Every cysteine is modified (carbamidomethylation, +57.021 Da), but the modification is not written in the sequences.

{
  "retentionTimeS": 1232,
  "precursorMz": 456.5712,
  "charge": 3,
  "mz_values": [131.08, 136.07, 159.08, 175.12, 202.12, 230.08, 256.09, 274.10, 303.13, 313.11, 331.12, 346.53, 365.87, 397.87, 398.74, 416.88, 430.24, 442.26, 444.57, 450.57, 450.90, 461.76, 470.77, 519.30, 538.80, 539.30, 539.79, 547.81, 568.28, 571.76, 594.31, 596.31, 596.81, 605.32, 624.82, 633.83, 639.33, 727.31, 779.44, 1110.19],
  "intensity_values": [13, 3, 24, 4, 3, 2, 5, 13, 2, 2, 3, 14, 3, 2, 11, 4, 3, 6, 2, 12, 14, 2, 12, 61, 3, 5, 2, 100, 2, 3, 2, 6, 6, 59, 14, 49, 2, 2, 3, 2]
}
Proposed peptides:
1. TGDGPGSPLRPASR, probability 99%
PTMs: none | Formula: C56H94N20O20 | Precursor error: -2.6 ppm | Cleavages seen: 9 of 13 | Neutral mass: 1366.692 Da | Residues whose order the peaks leave open: P8-R10, P11-S13
Peak assignments: 175.12: y1+, 430.24: y4+, 398.74: y7++, 442.26: y8++, 470.77: y9++, 519.30: y10++, 547.81: y11++, 605.32: y12++, 633.83: y13++, 159.08: b2+, 274.10: b3+, 331.12: b4+, 538.80: y11-H2O++, 539.30: y11-NH3++, 596.31: y12-H2O++, 624.82: y13-H2O++, 256.09: b3-H2O+, 313.11: b4-H2O+, 131.08: a2+, 303.13: a4+, 450.57: precursor-H2O+++, 230.08: GDG internal, 450.90: precursor-H2O+++ iso1, 596.81: y12-H2O++ iso1

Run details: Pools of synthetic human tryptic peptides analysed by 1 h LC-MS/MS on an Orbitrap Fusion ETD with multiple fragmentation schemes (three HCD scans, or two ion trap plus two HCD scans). The sample: run type: standard. Dissociation method: HCD. Material: synthetic peptides.